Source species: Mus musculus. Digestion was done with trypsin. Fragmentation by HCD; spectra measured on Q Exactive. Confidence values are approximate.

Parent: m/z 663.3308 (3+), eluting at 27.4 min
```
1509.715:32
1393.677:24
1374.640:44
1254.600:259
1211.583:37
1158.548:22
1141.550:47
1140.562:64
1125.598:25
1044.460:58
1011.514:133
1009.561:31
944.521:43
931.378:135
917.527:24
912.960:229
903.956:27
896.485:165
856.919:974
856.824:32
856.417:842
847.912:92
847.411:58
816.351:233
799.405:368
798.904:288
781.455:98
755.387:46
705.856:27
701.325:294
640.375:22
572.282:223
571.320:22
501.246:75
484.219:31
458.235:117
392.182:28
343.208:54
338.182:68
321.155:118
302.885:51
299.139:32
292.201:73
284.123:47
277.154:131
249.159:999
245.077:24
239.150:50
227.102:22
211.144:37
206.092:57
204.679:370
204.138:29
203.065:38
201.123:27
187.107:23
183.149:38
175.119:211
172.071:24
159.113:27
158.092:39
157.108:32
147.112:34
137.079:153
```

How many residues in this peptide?
It contains 16 residues.

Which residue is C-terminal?
Arginine [R].

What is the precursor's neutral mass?
Neutral mass: 1986.971 Da; formula: (m/z − 1.00728) × 3.

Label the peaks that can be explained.
  249.159 a2
  856.919 y14++ iso1
  856.417 y14++
  799.405 y13++ iso1
  701.325 y5
  798.904 y13++
  1254.600 y10
  816.351 y6
  912.960 y15++
  572.282 y4
  175.119 y1
  931.378 y7
  277.154 b2
  321.155 y2-NH3
  458.235 int DSVR
  847.912 y14-NH3++
  501.246 y3
  338.182 y2
  847.411 y14-H2O++
  1044.460 y8
  343.208 int SVR
  755.387 y12++
  944.521 b8
  158.092 y1-NH3
  183.149 int PL-CO
  203.065 int DS
  211.144 int PL
  157.108 y1-H2O
  484.219 y3-NH3
  392.182 b3
  903.956 y15-H2O++
  159.113 int SV-CO
  705.856 y11++
  245.077 int DE
  1393.677 y11-NH3
  187.107 int SV

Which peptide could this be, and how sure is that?
YLDSVRPLLDDEAYYR, probability 99%

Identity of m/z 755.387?
m/z 755.387 is identified as y12++, representing the last 12 residues (VRPLLDDEAYYR), charge 2+.

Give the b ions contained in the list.
b2, b3 and b8.

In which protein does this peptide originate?
Carnitine O-palmitoyltransferase 1, muscle isoform (Cpt1b, Q924X2), residues 188 to 203.